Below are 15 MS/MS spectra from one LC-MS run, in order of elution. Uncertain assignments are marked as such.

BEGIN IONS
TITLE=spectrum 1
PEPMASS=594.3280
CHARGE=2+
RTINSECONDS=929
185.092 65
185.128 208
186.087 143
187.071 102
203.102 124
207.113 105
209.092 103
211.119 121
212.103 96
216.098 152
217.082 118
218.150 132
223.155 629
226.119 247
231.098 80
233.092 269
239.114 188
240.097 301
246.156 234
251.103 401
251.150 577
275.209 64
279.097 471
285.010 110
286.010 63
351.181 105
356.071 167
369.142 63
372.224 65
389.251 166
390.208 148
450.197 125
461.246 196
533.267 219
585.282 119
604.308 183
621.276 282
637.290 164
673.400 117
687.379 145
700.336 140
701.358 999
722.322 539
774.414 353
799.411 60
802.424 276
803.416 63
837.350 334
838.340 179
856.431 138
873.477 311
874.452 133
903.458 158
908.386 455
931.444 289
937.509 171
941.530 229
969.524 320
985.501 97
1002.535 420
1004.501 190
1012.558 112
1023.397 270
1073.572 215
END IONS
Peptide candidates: {"HLTNYAVNKK": "90%"}
Calculated monoisotopic mass: 1186.6459 Da
Precursor error: -3.7 ppm
Bond coverage: 4 of 9
Species: Leishmania mexicana
Neutral mass: 1186.641 Da
Order not shown by the fragments: H1-L2, T3-A6
Interpreted peaks: 275.21 = y2 +KK, 389.25 = y3 +N, 937.51 = y8, 251.15 = b2 +HL, 700.34 = b6, 799.41 = b7 +V, 372.22 = y3-NH3, 223.16 = a2
Further peaks fit a co-eluting peptide: YDADTC[+57.0215]ASQR/2 at m/z 593.74, with 279.10 = b2, 390.21 = y3, 461.25 = y4, 621.28 = y5, 722.32 = y6, 837.35 = y7, 908.39 = y8

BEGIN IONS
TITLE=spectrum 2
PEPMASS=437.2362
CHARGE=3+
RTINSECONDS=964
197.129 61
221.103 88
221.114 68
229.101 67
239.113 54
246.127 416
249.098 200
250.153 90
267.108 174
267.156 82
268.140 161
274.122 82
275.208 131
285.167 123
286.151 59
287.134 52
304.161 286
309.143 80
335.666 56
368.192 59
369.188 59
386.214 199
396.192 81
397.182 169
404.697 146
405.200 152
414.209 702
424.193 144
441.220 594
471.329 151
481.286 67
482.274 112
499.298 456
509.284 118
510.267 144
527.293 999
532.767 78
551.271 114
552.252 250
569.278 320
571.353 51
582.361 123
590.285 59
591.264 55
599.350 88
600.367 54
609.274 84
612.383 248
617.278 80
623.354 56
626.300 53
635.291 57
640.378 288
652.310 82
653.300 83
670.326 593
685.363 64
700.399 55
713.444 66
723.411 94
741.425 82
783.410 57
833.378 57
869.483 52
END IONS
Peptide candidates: {"QRELITQHER": "99%"}
Calculated monoisotopic mass: 1308.6898 Da
Precursor error: -2.3 ppm
Bond coverage: 7 of 9
Species: Leishmania mexicana
Neutral mass: 1308.687 Da
Order not shown by the fragments: Q1-R2, E9-R10
Interpreted peaks: 304.16 = y2 +ER, 441.22 = y3 +H, 221.11 = y3^2+, 569.28 = y4 +Q, 670.33 = y5 +T, 335.67 = y5^2+, 783.41 = y6 +I, 285.17 = b2 +QR, 414.21 = b3 +E, 527.29 = b4 +L, 640.38 = b5 +I, 741.43 = b6 +T, 869.48 = b7 +Q, 286.15 = y2-H2O, 287.13 = y2-NH3, 424.19 = y3-NH3, 551.27 = y4-H2O, 552.25 = y4-NH3, 652.31 = y5-H2O, 653.30 = y5-NH3, 267.16 = b2-H2O, 268.14 = b2-NH3, 397.18 = b3-NH3, 509.28 = b4-H2O, 510.27 = b4-NH3, 623.35 = b5-NH3, 723.41 = b6-H2O, 386.21 = a3, 499.30 = a4, 612.38 = a5, 239.11 = int HE-CO, 249.10 = int HE-H2O, 267.11 = int HE

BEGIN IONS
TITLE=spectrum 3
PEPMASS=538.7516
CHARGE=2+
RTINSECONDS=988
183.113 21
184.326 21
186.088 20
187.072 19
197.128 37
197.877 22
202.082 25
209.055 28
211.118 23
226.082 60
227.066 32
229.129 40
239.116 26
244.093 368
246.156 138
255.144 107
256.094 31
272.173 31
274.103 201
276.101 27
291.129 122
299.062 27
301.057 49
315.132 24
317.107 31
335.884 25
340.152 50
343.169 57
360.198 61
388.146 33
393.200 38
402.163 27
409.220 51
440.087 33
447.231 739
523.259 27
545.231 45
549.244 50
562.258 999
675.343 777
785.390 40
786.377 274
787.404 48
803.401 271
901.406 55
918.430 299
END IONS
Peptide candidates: {"SADQIDSNAR": "99%"}
Calculated monoisotopic mass: 1075.4894 Da
Precursor error: -0.7 ppm
Bond coverage: 7 of 9
Species: Leishmania mexicana
Neutral mass: 1075.489 Da
Order not shown by the fragments: S1-A2, A9-R10
Interpreted peaks: 246.16 = y2 +AR, 360.20 = y3 +N, 447.23 = y4 +S, 562.26 = y5 +D, 675.34 = y6 +I, 803.40 = y7 +Q, 918.43 = y8 +D, 274.10 = b3 +SAD, 402.16 = b4 +Q, 229.13 = y2-NH3, 343.17 = y3-NH3, 545.23 = y5-NH3, 785.39 = y7-H2O, 786.38 = y7-NH3, 393.20 = y7-H2O^2+, 901.41 = y8-NH3, 256.09 = b3-H2O, 186.09 = int NA, 187.07 = int AD, 202.08 = int SN, 244.09 = int DQ, 315.13 = int ADQ, 317.11 = int DSN, 388.15 = int DSNA

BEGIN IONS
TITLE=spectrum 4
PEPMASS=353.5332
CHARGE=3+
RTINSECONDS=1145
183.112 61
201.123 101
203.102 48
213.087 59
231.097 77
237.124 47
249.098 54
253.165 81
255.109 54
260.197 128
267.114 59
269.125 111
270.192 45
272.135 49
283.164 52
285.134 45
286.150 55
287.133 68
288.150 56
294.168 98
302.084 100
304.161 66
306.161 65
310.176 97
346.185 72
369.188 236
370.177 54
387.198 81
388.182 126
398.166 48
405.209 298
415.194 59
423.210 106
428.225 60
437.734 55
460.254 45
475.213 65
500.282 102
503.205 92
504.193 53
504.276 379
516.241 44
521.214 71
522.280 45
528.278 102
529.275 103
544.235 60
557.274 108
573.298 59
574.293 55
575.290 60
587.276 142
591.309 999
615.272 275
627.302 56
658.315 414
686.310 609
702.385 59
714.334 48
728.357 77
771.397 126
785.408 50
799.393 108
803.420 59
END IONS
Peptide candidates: {"IAAEREELK": "45%", "IAAEREEIK": "45%"}
Neutral mass: 1057.578 Da
Interpreted peaks (top candidate): 260.20 = y2 +LK, 803.42 = y6, 437.73 = y7^2+ +A, 799.39 = b7, 785.41 = y6-H2O, 771.40 = a7

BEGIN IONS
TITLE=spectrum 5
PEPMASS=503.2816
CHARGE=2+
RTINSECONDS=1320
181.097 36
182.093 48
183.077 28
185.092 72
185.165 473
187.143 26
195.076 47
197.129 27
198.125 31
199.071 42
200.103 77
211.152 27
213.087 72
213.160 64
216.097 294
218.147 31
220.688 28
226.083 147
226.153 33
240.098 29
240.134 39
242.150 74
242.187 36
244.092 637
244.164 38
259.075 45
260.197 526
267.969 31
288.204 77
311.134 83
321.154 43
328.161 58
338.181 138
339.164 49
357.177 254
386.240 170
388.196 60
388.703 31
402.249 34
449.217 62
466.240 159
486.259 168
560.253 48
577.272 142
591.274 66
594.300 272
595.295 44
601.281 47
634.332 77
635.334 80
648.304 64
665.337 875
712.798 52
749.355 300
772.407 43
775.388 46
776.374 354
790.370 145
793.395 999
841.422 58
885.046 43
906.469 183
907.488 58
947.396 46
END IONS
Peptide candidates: {"VLQAQQYR": "90%"}
Calculated monoisotopic mass: 1004.5403 Da
Precursor error: +8.3 ppm
Bond coverage: 5 of 7
Neutral mass: 1004.549 Da
Order not shown by the fragments: V1-L2, Y7-R8
Interpreted peaks: 338.18 = y2 +YR, 466.24 = y3 +Q, 594.30 = y4 +Q, 665.34 = y5 +A, 793.40 = y6 +Q, 213.16 = b2 +VL, 321.15 = y2-NH3, 449.22 = y3-NH3, 577.27 = y4-NH3, 648.30 = y5-NH3, 776.37 = y6-NH3, 185.17 = a2, 200.10 = int QA, 242.15 = int LQ, 328.16 = int QAQ

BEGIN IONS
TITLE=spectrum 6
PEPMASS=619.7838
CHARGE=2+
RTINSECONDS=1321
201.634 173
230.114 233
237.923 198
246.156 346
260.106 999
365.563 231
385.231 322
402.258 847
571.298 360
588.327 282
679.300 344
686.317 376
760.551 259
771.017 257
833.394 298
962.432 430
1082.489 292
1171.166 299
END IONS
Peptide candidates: {"MQEFDADRAR": "90%"}
Calculated monoisotopic mass: 1237.5510 Da
Precursor error: +1.7 ppm
Bond coverage: 4 of 9
Species: Leishmania mexicana
Neutral mass: 1237.553 Da
Order not shown by the fragments: M1-Q2, E3-D5, A6-D7, A9-R10
Interpreted peaks: 246.16 = y2 +AR, 402.26 = y3 +R, 588.33 = y5 +AD, 260.11 = b2 +MQ, 385.23 = y3-NH3, 571.30 = y5-NH3, 686.32 = y6-NH3, 833.39 = y7-NH3, 962.43 = y8-NH3

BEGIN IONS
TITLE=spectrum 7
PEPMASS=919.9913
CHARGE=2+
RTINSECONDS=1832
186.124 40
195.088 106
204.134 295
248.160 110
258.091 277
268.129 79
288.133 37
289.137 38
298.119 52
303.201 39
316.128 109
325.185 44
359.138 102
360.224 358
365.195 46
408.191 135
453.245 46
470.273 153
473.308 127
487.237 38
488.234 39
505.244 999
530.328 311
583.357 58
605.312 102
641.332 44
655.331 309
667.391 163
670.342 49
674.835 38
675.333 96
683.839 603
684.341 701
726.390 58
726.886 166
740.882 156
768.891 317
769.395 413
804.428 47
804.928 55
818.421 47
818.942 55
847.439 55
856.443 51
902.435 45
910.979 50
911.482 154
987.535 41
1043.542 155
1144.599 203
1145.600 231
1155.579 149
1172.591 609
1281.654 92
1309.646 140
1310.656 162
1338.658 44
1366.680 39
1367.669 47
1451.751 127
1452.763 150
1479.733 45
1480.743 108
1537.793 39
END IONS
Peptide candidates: {"RAIELGGTTSGEHGIGVGK": "99%"}
Calculated monoisotopic mass: 1837.9646 Da
Precursor error: +1.9 ppm
Bond coverage: 9 of 18
Species: Leishmania mexicana
Neutral mass: 1837.968 Da
Order not shown by the fragments: R1-E4, G6-G11, G18-K19
Interpreted peaks: 204.13 = y2 +GK, 303.20 = y3 +V, 360.22 = y4 +G, 473.31 = y5 +I, 530.33 = y6 +G, 667.39 = y7 +H, 470.27 = b4, 583.36 = b5 +L, 1043.54 = b11, 1172.59 = b12 +E, 1309.65 = b13 +H, 655.33 = b13^2+, 1366.68 = b14 +G, 683.84 = b14^2+, 768.89 = b16^2+ +IG, 818.42 = b17^2+ +V, 186.12 = y2-H2O, 1480.74 = y16-H2O, 740.88 = y16-H2O^2+, 453.25 = b4-NH3, 1155.58 = b12-NH3, 674.84 = b14-H2O^2+, 675.33 = b14-NH3^2+, 1144.60 = a12, 1281.65 = a13, 910.98 = precursor-H2O^2+, 911.48 = precursor-NH3^2+, 195.09 = int HG, 365.20 = int HGIG, 684.34 = b14^2+ 13C, 769.40 = b16^2+ 13C, 1145.60 = a12 13C, 1310.66 = b13 13C

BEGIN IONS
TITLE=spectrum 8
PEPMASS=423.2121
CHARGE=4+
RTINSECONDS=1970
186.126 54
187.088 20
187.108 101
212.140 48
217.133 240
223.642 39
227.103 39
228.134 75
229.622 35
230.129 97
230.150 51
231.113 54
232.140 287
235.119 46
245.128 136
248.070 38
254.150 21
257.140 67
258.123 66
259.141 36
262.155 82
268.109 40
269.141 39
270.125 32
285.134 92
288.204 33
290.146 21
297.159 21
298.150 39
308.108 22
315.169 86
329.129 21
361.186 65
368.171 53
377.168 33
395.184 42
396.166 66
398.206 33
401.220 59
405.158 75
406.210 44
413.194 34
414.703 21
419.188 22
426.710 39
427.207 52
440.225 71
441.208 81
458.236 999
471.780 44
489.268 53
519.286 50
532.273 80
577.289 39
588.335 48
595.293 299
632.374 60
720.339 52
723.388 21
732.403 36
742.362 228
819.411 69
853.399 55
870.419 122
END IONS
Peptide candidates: {"TKPFC[+57.0215]SVQFHPEGR": "99%"}
Calculated monoisotopic mass: 1688.8093 Da
Precursor error: +5.9 ppm
Bond coverage: 7 of 13
Species: Leishmania mexicana
Neutral mass: 1688.819 Da
Order not shown by the fragments: T1-K2, P3-V7, G13-R14
Interpreted peaks: 232.14 = y2 +GR, 361.19 = y3 +E, 458.24 = y4 +P, 229.62 = y4^2+, 595.29 = y5 +H, 298.15 = y5^2+, 742.36 = y6 +F, 870.42 = y7 +Q, 230.15 = b2 +TK, 440.23 = y4-H2O, 441.21 = y4-NH3, 577.29 = y5-H2O, 853.40 = y7-NH3, 426.71 = y7-H2O^2+, 212.14 = b2-H2O, 187.11 = int SV, 217.13 = int PF-CO, 227.10 = int PE, 228.13 = int VQ, 235.12 = int HP, 245.13 = int PF, 248.07 = int C[+57.0215]S, 257.14 = int FH-CO, 285.13 = int FH, 308.11 = int FC[+57.0215], 315.17 = int SVQ, 405.16 = int PFC[+57.0215], 413.19 = int QFH

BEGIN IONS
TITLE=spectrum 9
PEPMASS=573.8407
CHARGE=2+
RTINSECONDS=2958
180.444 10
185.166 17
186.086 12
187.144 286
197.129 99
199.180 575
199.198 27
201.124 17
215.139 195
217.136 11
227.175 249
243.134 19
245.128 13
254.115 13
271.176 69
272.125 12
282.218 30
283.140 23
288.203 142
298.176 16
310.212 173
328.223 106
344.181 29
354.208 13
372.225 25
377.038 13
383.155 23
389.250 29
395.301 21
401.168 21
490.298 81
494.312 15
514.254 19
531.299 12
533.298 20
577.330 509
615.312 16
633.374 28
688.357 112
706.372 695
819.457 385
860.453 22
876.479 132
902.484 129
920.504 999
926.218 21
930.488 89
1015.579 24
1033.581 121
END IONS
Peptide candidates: {"LLTLESTTLR": "99%"}
Calculated monoisotopic mass: 1145.6656 Da
Precursor error: +1.1 ppm
Bond coverage: 8 of 9
Species: Leishmania mexicana
Neutral mass: 1145.667 Da
Order not shown by the fragments: L9-R10
Interpreted peaks: 288.20 = y2 +LR, 389.25 = y3 +T, 490.30 = y4 +T, 577.33 = y5 +S, 706.37 = y6 +E, 819.46 = y7 +L, 920.50 = y8 +T, 1033.58 = y9 +L, 227.18 = b2 +LL, 328.22 = b3 +T, 271.18 = y2-NH3, 372.23 = y3-NH3, 688.36 = y6-H2O, 1015.58 = y9-H2O, 310.21 = b3-H2O, 199.18 = a2, 187.14 = int LT-CO, 197.13 = int LT-H2O, 215.14 = int LT, 243.13 = int LE, 344.18 = int TLE

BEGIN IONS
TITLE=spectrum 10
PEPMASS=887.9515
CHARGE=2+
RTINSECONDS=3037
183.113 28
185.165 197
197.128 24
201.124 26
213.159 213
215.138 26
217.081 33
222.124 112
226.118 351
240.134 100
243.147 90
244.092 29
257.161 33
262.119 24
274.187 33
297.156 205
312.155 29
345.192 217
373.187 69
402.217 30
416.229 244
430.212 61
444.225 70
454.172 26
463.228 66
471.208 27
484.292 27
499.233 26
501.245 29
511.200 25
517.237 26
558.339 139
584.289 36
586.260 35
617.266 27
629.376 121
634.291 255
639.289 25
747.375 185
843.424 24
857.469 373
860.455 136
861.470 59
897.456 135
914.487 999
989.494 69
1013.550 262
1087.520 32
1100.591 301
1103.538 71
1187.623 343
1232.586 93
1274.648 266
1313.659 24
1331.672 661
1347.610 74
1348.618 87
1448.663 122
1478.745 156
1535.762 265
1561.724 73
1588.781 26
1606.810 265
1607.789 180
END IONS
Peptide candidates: {"APAGFGSSSVGPMAGNIVR": "99%"}
Calculated monoisotopic mass: 1773.8832 Da
Precursor error: +3.0 ppm
Bond coverage: 13 of 18
Species: Leishmania mexicana
Neutral mass: 1773.888 Da
Order not shown by the fragments: A1-P2, P12-M13, G15-I17, V18-R19
Interpreted peaks: 274.19 = y2 +VR, 558.34 = y5 +GNI, 629.38 = y6 +A, 857.47 = y8 +PM, 914.49 = y9 +G, 1013.55 = y10 +V, 1100.59 = y11 +S, 1187.62 = y12 +S, 1274.65 = y13 +S, 1331.67 = y14 +G, 1478.75 = y15 +F, 1535.76 = y16 +G, 1606.81 = y17 +A, 240.13 = b3 +APA, 297.16 = b4 +G, 444.23 = b5 +F, 501.25 = b6 +G, 257.16 = y2-NH3, 484.29 = y4-NH3, 897.46 = y9-NH3, 1313.66 = y14-H2O, 1588.78 = y17-H2O, 843.42 = y18-H2O^2+, 222.12 = b3-H2O, 416.23 = a5, 185.17 = int IV-CO, 213.16 = int IV, 226.12 = int PAG, 262.12 = int GFG, 373.19 = int PAGF, 430.21 = int PAGFG, 584.29 = int PMAGNI

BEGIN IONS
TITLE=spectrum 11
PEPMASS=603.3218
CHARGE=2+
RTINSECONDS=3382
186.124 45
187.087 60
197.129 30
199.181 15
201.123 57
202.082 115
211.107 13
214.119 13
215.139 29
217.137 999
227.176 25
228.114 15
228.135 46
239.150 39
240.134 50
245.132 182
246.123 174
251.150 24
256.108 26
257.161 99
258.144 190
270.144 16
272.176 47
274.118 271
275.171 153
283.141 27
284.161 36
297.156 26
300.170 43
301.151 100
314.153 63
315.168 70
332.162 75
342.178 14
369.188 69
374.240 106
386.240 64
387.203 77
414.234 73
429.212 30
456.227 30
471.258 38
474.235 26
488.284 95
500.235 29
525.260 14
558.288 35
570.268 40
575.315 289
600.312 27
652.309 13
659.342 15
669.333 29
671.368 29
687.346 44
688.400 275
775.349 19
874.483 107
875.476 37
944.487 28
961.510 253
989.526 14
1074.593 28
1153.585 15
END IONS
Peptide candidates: {"MLSWLSNVQK": "99%"}
Calculated monoisotopic mass: 1204.6274 Da
Precursor error: +1.3 ppm
Bond coverage: 8 of 9
Species: Leishmania mexicana
Neutral mass: 1204.629 Da
Order not shown by the fragments: Q9-K10
Interpreted peaks: 275.17 = y2 +QK, 374.24 = y3 +V, 488.28 = y4 +N, 575.32 = y5 +S, 688.40 = y6 +L, 874.48 = y7 +W, 961.51 = y8 +S, 1074.59 = y9 +L, 245.13 = b2 +ML, 332.16 = b3 +S, 257.16 = y2-H2O, 258.14 = y2-NH3, 471.26 = y4-NH3, 558.29 = y5-NH3, 671.37 = y6-NH3, 944.49 = y8-NH3, 314.15 = b3-H2O, 500.24 = b4-H2O, 217.14 = a2, 186.12 = int NV-CO, 201.12 = int LS, 202.08 = int SN, 214.12 = int NV, 228.14 = int VQ, 246.12 = int SW-CO, 256.11 = int SW-H2O, 272.18 = int WL-CO, 274.12 = int SW, 283.14 = int SNV-H2O, 297.16 = int LSN-H2O, 300.17 = int WL, 301.15 = int SNV, 315.17 = int LSN, 342.18 = int NVQ, 387.20 = int LSW, 414.23 = int LSNV, 429.21 = int SNVQ, 474.24 = int SWLS

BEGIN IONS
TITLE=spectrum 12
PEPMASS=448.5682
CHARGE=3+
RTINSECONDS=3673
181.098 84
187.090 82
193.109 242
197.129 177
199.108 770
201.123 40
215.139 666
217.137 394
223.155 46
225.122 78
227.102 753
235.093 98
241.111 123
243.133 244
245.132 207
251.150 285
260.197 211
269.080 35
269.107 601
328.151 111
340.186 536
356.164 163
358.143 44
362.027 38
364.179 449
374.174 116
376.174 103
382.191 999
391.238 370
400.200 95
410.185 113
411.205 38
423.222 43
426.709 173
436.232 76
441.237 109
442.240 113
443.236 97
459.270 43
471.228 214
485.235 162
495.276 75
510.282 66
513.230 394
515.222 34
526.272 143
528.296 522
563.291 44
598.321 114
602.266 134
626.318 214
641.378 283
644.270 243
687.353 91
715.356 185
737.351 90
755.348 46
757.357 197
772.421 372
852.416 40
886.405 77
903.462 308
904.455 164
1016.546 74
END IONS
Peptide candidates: {"TPELMMLHMLK": "99%"}
Calculated monoisotopic mass: 1342.6811 Da
Precursor error: +1.2 ppm
Bond coverage: 8 of 10
Species: Leishmania mexicana
Neutral mass: 1342.683 Da
Order not shown by the fragments: T1-P2, L10-K11
Interpreted peaks: 260.20 = y2 +LK, 391.24 = y3 +M, 528.30 = y4 +H, 641.38 = y5 +L, 772.42 = y6 +M, 903.46 = y7 +M, 1016.55 = y8 +L, 199.11 = b2 +TP, 328.15 = b3 +E, 441.24 = b4 +L, 510.28 = y4-H2O, 181.10 = b2-H2O, 423.22 = b4-H2O, 340.19 = int PEL, 356.16 = int ELM-H2O, 374.17 = int ELM, 376.17 = int LMM, 382.19 = int MLH, 471.23 = int PELM, 495.28 = int LHML, 513.23 = int MMLH, 602.27 = int PELMM, 715.36 = int PELMML

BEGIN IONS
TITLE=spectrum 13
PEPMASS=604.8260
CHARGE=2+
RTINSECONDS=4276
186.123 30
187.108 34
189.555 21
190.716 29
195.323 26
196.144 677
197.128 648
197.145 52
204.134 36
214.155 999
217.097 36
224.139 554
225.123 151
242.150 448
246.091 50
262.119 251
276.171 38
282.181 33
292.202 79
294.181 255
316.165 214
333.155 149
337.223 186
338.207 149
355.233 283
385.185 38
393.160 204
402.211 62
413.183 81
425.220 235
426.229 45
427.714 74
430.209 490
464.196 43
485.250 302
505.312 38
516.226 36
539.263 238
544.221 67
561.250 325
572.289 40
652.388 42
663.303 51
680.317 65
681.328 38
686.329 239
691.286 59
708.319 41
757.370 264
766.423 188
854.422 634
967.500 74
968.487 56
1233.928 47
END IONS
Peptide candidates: {"QLLPAFNMFK": "99%"}
Calculated monoisotopic mass: 1207.6424 Da
Precursor error: -4.1 ppm
Bond coverage: 7 of 9
Species: Leishmania mexicana
Neutral mass: 1207.637 Da
Order not shown by the fragments: Q1-L2, F9-K10
Interpreted peaks: 294.18 = y2 +FK, 425.22 = y3 +M, 539.26 = y4 +N, 686.33 = y5 +F, 757.37 = y6 +A, 854.42 = y7 +P, 427.71 = y7^2+, 967.50 = y8 +L, 242.15 = b2 +QL, 355.23 = b3 +L, 276.17 = y2-H2O, 224.14 = b2-H2O, 225.12 = b2-NH3, 337.22 = b3-H2O, 338.21 = b3-NH3, 505.31 = b5-H2O, 766.42 = b7-H2O, 214.16 = a2, 246.09 = int NM, 262.12 = int FN, 282.18 = int LPA, 316.17 = int PAF, 333.16 = int AFN, 393.16 = int FNM, 430.21 = int PAFN, 464.20 = int AFNM, 561.25 = int PAFNM, 708.32 = int PAFNMF

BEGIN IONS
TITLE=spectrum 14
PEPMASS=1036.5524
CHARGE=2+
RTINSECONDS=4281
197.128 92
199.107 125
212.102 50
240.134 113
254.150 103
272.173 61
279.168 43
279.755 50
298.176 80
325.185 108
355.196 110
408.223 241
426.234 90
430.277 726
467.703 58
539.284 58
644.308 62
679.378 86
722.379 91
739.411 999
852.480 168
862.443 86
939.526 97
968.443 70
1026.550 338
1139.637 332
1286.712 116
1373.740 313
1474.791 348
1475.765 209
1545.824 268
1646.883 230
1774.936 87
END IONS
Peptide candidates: {"TPVGATATSFLSSLPPDLAAR": "99%"}
Calculated monoisotopic mass: 2071.0950 Da
Precursor error: -2.3 ppm
Bond coverage: 13 of 20
Species: Leishmania mexicana
Neutral mass: 2071.090 Da
Order not shown by the fragments: T1-P2, S13-L14, P15-D17, L18-R21
Interpreted peaks: 430.28 = y4, 739.41 = y7 +PPD, 939.53 = y9 +SL, 1026.55 = y10 +S, 1139.64 = y11 +L, 1286.71 = y12 +F, 1373.74 = y13 +S, 1474.79 = y14 +T, 1545.82 = y15 +A, 1646.88 = y16 +T, 1774.94 = y18 +GA, 199.11 = b2 +TP, 298.18 = b3 +V, 355.20 = b4 +G, 426.23 = b5 +A, 722.38 = y7-NH3, 408.22 = b5-H2O, 197.13 = int PV, 254.15 = int PVG, 325.19 = int PVGA

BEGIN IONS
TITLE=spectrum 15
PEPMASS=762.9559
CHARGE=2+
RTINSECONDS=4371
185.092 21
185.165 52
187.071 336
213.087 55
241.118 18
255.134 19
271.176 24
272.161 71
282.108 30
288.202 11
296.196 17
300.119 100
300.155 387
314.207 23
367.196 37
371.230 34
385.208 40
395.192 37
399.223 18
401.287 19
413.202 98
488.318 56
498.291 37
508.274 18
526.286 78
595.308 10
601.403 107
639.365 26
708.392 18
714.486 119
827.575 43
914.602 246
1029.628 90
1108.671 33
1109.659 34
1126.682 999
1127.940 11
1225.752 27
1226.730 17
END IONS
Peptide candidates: {"GELVPDSLIISIIR": "99%"}
Calculated monoisotopic mass: 1523.8923 Da
Precursor error: +3.2 ppm
Bond coverage: 11 of 13
Species: Leishmania mexicana
Neutral mass: 1523.897 Da
Order not shown by the fragments: G1-E2, I13-R14
Interpreted peaks: 288.20 = y2 +IR, 401.29 = y3 +I, 488.32 = y4 +S, 601.40 = y5 +I, 714.49 = y6 +I, 827.58 = y7 +L, 914.60 = y8 +S, 1029.63 = y9 +D, 1126.68 = y10 +P, 1225.75 = y11 +V, 187.07 = b2 +GE, 300.16 = b3 +L, 399.22 = b4 +V, 271.18 = y2-NH3, 1108.67 = y10-H2O, 1109.66 = y10-NH3, 272.16 = a3, 371.23 = a4, 185.09 = int PD-CO, 213.09 = int PD, 282.11 = int PDS-H2O, 296.20 = int SLI-H2O, 300.12 = int PDS, 314.21 = int SLI, 413.20 = int PDSL, 526.29 = int PDSLI

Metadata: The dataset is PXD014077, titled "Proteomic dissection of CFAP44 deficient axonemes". Source organism: Leishmania mexicana MHOM/GT/2001/U1103. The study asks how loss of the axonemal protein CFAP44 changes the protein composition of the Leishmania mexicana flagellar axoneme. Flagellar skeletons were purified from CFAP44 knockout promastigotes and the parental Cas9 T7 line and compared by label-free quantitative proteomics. Sample details: strain: MHOM/GT/2001/U1103 Cas9 T7; material: flagellar skeletons (axonemes) of promastigotes; genotype: parental (Cas9 T7); extract: detergent- and salt-insoluble flagellar skeleton fraction. The protein sample was treated with trypsin for digestion. Spectra were recorded on Q Exactive using HCD fragmentation.